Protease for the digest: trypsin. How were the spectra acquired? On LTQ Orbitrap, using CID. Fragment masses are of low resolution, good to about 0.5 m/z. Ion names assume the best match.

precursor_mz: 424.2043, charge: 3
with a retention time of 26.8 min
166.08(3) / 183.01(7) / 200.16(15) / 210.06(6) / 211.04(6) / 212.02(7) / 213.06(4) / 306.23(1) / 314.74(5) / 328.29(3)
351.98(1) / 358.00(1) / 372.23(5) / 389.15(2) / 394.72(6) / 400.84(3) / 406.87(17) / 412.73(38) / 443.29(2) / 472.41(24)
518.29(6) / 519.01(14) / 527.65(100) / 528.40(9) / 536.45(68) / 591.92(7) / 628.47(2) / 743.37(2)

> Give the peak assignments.
200.16 (b2); 306.23 (y2); 314.74 (y5^2+); 328.29 (b3); 372.23 (y6^2+); 412.73 (y7-H2O^2+); 443.29 (y3); 472.41 (y8^2+); 536.45 (y9^2+); 628.47 (y5); 743.37 (y6)

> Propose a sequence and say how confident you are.
AQQTVDNAHMR - 99%

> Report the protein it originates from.
DUF4170 domain-containing protein (HB770_04820, A0A2L1CUN9, Rhizobium leguminosarum), residues 53 to 63; the same sequence is also encoded elsewhere (other genes: 2).

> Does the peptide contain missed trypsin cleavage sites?
Count: 0.

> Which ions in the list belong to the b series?
b2 and b3.

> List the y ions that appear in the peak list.
y2, y3, y5, y6, y8 and y9.